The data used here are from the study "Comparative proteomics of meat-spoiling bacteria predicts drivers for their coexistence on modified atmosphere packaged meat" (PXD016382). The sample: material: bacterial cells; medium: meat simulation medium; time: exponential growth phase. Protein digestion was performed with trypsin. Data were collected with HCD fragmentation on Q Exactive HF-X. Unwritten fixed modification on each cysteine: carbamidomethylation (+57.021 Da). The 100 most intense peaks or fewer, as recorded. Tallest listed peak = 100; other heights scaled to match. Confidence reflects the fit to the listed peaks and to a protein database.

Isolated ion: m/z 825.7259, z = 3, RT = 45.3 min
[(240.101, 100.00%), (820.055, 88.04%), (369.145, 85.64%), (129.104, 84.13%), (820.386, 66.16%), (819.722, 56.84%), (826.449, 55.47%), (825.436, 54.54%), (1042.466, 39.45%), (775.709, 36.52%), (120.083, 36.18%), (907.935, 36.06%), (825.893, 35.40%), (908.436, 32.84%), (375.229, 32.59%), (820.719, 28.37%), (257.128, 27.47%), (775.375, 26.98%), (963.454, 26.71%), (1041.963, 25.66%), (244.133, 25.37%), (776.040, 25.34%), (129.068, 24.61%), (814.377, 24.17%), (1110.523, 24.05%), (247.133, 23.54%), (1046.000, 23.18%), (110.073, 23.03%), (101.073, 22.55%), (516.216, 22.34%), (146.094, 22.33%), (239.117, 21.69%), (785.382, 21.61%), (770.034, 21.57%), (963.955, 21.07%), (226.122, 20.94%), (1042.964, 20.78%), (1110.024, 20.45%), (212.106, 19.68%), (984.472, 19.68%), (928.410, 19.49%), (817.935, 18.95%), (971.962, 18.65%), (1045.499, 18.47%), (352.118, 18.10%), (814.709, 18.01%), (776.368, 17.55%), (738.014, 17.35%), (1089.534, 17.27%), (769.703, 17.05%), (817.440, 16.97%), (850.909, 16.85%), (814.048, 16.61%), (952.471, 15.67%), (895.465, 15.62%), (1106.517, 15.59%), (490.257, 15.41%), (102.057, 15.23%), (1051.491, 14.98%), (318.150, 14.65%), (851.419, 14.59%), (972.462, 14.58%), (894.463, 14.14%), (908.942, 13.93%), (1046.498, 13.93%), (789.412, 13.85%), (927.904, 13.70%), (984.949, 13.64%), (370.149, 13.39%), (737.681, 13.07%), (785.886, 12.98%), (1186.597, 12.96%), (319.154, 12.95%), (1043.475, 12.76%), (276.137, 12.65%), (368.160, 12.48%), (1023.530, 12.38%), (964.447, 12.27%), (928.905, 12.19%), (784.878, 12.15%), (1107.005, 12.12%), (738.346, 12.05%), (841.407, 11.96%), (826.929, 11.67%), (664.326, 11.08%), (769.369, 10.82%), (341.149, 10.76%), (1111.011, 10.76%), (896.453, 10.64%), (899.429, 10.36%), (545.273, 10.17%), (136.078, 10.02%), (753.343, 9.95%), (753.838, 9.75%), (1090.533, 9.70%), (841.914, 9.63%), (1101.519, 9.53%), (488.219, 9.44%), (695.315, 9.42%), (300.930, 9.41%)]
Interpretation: QQEFQNMELTHHYGEIDKLD - very high, 99%
Mods: none
Formula: C107H159N29O37S
Theoretical neutral mass: 2474.1172 Da
Share of listed intensity explained: 61%
Source protein: Putative tRNA (cytidine(34)-2'-O)-methyltransferase (trmL, A0A4R9CJE0)
Protein positions: 151-170
Precursor neutral mass: 2474.156 Da
Fragment assignments: y2 (247.133), y3 (375.229), y4 (490.257), y7 (789.412), y8 (952.471), y9 (1089.534), y9++ (545.273), y11++ (664.326), y13++ (785.382), y14++ (850.909), y15++ (907.935), y16++ (971.962), y17++ (1045.499), y18++ (1110.024), b2 (257.128), y15-NH3++ (899.429), y16-NH3++ (963.454), y18-NH3++ (1101.519), b2-H2O (239.117), b2-NH3 (240.101), b3-H2O (368.160), b3-NH3 (369.145), b4-NH3 (516.216), b12-H2O++ (753.343), b15-H2O++ (927.904), b15-NH3++ (928.410), b16-NH3++ (984.949), b17-H2O++ (1041.963), b17-NH3++ (1042.466), b18-NH3++ (1106.517), a1 (101.073), prec-H2O+++ (819.722), int DK (244.133), int FQ (276.137), immonium E (102.057), immonium H (110.073), immonium F (120.083), immonium Y (136.078), b3-NH3 isotope (370.149), b12-H2O++ isotope (753.838), y13++ isotope (785.886), prec-H2O+++ isotope (820.055), prec-H2O+++ 2nd isotope (820.386), prec-H2O+++ 3rd isotope (820.719), y14++ isotope (851.419), y15++ isotope (908.436), y15++ 2nd isotope (908.942), b15-NH3++ isotope (928.905), y16-NH3++ isotope (963.955), y16++ isotope (972.462), b17-NH3++ isotope (1042.964), b17-NH3++ 2nd isotope (1043.475), y17++ isotope (1046.000), y17++ 2nd isotope (1046.498), y9 isotope (1090.533), y18++ isotope (1110.523)